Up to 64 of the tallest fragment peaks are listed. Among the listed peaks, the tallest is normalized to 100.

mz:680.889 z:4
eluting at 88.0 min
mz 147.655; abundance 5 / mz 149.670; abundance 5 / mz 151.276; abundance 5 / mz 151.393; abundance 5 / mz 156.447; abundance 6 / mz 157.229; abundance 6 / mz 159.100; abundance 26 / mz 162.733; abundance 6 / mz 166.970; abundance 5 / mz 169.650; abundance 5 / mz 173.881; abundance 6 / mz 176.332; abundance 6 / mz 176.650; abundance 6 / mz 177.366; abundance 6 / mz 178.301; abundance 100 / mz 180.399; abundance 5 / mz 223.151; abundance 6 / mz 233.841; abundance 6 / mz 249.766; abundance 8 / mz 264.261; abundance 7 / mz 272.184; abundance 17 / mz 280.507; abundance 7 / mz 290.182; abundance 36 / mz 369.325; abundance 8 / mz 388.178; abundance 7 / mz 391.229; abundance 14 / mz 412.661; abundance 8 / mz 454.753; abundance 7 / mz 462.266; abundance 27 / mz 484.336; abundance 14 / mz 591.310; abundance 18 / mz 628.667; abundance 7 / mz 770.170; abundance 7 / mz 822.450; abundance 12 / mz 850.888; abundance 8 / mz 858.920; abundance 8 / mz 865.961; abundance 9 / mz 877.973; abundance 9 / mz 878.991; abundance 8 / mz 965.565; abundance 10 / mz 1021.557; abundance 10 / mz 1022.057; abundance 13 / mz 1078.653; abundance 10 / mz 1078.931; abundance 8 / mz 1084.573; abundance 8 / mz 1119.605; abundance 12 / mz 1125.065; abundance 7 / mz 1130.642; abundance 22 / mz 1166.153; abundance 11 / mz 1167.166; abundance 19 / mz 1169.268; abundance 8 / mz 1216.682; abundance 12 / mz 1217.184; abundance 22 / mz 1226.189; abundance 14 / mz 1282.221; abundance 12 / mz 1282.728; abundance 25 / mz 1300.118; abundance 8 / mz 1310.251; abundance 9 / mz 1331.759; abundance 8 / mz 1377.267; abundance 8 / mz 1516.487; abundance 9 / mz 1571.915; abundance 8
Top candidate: SKGTAEKLKPEDITQIQPQQLVLR (very likely, 90%)
PTMs: none | Elemental formula: C119H206N34O38 | Calculated monoisotopic mass: 2719.5232 Da | Backbone bonds with an ion: 9 of 23 | Measured neutral mass: 2719.527 Da
What each peak is:
* 159.100 = z1
* 272.184 = z2
* 484.336 = z4
* 965.565 = z8
* 1078.653 = z9
* 1130.642 = z19++
* 1166.153 = z20++
* 1216.682 = z21++
* 290.182 = c3
* 391.229 = c4
* 462.266 = c5
* 591.310 = c6
* 822.450 = c15++
* 878.991 = c16++
* 1119.605 = c20++
* 1282.221 = c23++
* 1217.184 = z21++ M+1
* 1282.728 = c23++ M+1

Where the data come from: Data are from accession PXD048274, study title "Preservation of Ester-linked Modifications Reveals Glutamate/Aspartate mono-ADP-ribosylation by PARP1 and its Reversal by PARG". Sample origin: Homo sapiens. Conditions of this sample: strain: U2OS; material: cells; genotype: HPF1 knockout; treatment: hydrogen peroxide; dose: 2 mM; time: 10 min; extract: whole cell lysate, mono-ADP-ribose peptide enrichment. Digestion protease: trypsin. MS instrument: Orbitrap Fusion Lumos | fragmentation: ETD.